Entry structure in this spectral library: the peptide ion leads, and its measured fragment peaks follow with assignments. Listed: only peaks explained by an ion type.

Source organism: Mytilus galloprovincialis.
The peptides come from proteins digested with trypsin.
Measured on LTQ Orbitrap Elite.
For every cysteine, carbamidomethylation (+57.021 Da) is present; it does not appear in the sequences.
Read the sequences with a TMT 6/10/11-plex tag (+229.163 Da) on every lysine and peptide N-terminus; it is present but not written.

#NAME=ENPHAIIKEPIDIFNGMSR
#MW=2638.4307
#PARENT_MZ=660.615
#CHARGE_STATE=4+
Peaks
110.071=29.3 imm(H)
120.080=12.5 imm(F)
175.118=9.6 y1
230.170=38.4 cleaved tag
235.118=3.9 internal PH
245.124=4.4 y2-NH3
326.171=7.6 internal PID
359.211=11.3 b1
450.211=7.5 y4
471.345=4.8 internal IK
473.255=100.0 b2
487.308=4.2 internal KE
564.257=12.6 y5
570.306=17.9 b3
655.466=6.8 internal AIIK
707.361=7.2 b4
711.321=16.8 y6
713.474=6.8 internal IIKE
778.400=6.0 b5
824.407=39.4 y7
939.431=19.6 y8
1052.511=6.3 y9
1149.572=36.5 y10
1278.605=15.3 y11
//
Confidence: near certain

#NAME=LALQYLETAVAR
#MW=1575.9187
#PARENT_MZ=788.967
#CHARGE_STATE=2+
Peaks
101.071=4.7 imm(Q)
136.076=19.5 imm(Y)
175.119=36.5 y1
229.129=7.9 y2-NH3
230.170=100.0 cleaved tag
242.150=6.1 internal LQ
243.134=3.9 internal LE
246.156=6.0 y2
277.155=4.8 internal YL
313.187=8.9 internal ALQ
315.259=28.2 a1
328.199=4.3 y3-NH3
343.254=32.9 b1
386.296=7.3 a2
405.214=6.5 internal LQY
414.291=42.2 b2
476.250=4.4 internal ALQY
499.382=5.4 a3
517.310=22.3 y5
527.376=27.5 b3
627.438=5.2 a4
646.353=7.8 y6
655.434=54.6 b4
759.435=11.2 y7
818.496=54.4 b5
922.502=21.2 y8
931.584=15.7 b6
1033.531=8.3 y9-NH3
1050.554=27.5 y9
1060.623=21.1 b7
1161.668=6.8 b8
1163.642=40.4 y10
1234.680=61.6 y11
//
Confidence: near certain

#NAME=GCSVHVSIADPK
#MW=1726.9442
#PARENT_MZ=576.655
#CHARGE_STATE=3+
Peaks
110.071=74.1 imm(H)
230.170=60.8 cleaved tag
376.276=26.5 y1
435.229=2.6 b6 2+
447.223=5.8 b2
469.739=4.4 b7-H2O 2+
473.328=100.0 y2
506.259=6.2 a3
516.244=2.4 b3-H2O
534.254=32.8 b3
588.356=6.0 y3
605.328=33.0 a4
615.309=2.5 b4-H2O
633.323=77.8 b4
659.392=7.0 y4
742.386=13.8 a5
770.380=28.3 b5
772.479=3.4 y5
859.507=6.9 y6
956.487=7.9 b7
//
Confidence: near certain